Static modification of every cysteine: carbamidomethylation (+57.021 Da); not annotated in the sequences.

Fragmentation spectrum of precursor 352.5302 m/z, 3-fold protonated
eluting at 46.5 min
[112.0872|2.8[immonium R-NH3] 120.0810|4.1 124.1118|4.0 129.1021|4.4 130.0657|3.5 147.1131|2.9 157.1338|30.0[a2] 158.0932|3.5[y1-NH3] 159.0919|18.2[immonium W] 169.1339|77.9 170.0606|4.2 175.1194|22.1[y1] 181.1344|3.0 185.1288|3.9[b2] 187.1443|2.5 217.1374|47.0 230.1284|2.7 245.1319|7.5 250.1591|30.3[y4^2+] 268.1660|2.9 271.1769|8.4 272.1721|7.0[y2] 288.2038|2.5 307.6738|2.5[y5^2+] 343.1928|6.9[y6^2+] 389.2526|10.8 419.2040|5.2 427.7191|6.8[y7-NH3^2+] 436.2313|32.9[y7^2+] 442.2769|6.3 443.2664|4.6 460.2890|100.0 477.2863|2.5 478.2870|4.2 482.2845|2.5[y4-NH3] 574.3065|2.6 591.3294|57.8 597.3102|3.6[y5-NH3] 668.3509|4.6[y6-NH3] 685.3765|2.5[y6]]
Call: AIWADARPR
Certainty: 99%
Chemical formula: C47H74N16O12
Theoretical neutral mass: 1054.5672 Da
Intensity explained: 33%
Cleavages seen: 6 of 8
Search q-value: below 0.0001
Protein match: Vitellogenin domain-containing protein (101743290, A0A8R2M810)
Taxon: Bombyx mori
Precursor neutral mass: 1054.569 Da
Residues whose order the peaks leave open: A1-I2, A6-R7

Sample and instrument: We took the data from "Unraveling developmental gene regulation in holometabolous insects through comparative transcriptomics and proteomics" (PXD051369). The sample derives from Bombyx mori. Sample details: material: whole animal; time: pupa, day 3 post-pupation; stage: pupa. The digestion used trypsin. MS instrument: Orbitrap Exploris 480 | fragmentation: HCD.